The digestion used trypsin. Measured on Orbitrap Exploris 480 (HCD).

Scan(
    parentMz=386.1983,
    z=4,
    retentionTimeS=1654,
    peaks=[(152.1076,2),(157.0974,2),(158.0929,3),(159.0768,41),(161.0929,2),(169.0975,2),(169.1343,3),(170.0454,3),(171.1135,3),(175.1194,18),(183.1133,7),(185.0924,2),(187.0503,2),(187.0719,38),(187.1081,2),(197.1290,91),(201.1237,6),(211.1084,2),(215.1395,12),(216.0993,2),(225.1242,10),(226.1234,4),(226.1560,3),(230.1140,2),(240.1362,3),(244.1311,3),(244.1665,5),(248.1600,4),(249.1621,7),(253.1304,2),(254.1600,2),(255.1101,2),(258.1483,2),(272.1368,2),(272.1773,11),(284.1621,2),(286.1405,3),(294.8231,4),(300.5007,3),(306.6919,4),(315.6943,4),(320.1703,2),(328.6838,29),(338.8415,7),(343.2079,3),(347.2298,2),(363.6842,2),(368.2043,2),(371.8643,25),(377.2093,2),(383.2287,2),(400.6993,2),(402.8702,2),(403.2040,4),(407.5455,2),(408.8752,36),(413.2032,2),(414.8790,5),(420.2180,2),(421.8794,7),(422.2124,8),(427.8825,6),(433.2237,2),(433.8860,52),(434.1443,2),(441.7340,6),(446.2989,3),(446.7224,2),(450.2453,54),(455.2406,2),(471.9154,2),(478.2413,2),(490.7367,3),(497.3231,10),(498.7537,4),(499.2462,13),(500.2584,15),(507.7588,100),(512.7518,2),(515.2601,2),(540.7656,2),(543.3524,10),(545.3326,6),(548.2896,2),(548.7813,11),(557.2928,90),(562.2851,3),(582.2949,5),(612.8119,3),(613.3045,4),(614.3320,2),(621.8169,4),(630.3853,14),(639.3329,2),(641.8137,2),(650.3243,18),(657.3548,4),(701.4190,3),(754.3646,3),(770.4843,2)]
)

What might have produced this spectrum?
* ELGEVDKDRPNNR - 0.99

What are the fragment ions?
158.0929 is y1-NH3 | 159.0768 is internal GE-CO | 171.1135 is internal LG | 175.1194 is y1 | 187.0719 is internal GE | 215.1395 is a2 | 225.1242 is b2-H2O | 244.1311 is internal DK | 254.1600 is internal RP | 272.1368 is y2-NH3 | 286.1405 is internal GEV | 300.5007 is y7(3+) | 320.1703 is y5-NH3(2+) | 328.6838 is y5(2+) | 338.8415 is y8(3+) | 368.2043 is internal RPN | 371.8643 is y9(3+) | 403.2040 is y3 | 414.8790 is y10(3+) | 433.8860 is y11(3+) | 441.7340 is y7-NH3(2+) | 450.2453 is y7(2+) | 498.7537 is y8-H2O(2+) | 499.2462 is y8-NH3(2+) | 500.2584 is y4 | 507.7588 is y8(2+) | 515.2601 is internal DKDR | 548.2896 is y9-H2O(2+) | 548.7813 is y9-NH3(2+) | 557.2928 is y9(2+) | 612.8119 is y10-H2O(2+) | 613.3045 is y10-NH3(2+) | 621.8169 is y10(2+) | 639.3329 is y5-NH3 | 641.8137 is y11-NH3(2+) | 650.3243 is y11(2+) | 754.3646 is b7-NH3

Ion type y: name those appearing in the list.
y1, y3, y4, y5, y7, y8, y9, y10 and y11.

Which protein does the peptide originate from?
Regucalcin (101745878, A0A8R2APY2), residues 95 to 107.

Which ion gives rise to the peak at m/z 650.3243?
Peak at m/z 650.3243, assigned y11(2+): the last 11 residues (GEVDKDRPNNR), charge 2+.